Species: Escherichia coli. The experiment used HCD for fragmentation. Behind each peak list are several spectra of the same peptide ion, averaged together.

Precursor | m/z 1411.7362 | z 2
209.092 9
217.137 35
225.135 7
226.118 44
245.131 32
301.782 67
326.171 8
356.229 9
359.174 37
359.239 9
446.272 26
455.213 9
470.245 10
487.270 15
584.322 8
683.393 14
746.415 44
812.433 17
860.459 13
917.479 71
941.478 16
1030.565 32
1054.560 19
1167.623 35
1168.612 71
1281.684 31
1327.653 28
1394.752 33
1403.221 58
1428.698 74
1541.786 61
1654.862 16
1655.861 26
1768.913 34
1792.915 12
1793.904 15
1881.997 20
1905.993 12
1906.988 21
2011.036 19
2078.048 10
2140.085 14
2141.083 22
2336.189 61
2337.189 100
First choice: MLNKPVEELNIITC[Carbamidomethyl]HLGNGGSVSAIR [very high]
Modifications: carbamidomethylation on C14; Elemental formula: C120H204N36O38S2; Calculated mass: 2821.4579 Da; Matched intensity: 87%; Backbone bonds with an ion: 19 of 25; Protein's organism: Escherichia coli
Matched peaks: y3 (359.239); y4 (446.272); y8 (746.415); y9 (860.459); y10 (917.479); y11 (1030.565); y12 (1167.623); y13 (1327.653); y14 (1428.698); y15 (1541.786); y16 (1654.862); y17 (1768.913); y18 (1881.997); y19 (2011.036); y20 (2140.085); y22 (2336.189); b2 (245.131); b3 (359.174); b4 (487.270); b5 (584.322); b6 (683.393); b7 (812.433); b8 (941.478); b9 (1054.560); b10 (1168.612); b11 (1281.684); b14 (1655.861); b15 (1792.915); b16 (1905.993); b4-NH3 (470.245); a2 (217.137); parent-NH3 2+ (1403.221); internal PVE (326.171); internal LNK (356.229); internal PVEE (455.213); b15 13C (1793.904); b16 13C (1906.988); y20 13C (2141.083); y22 13C (2337.189)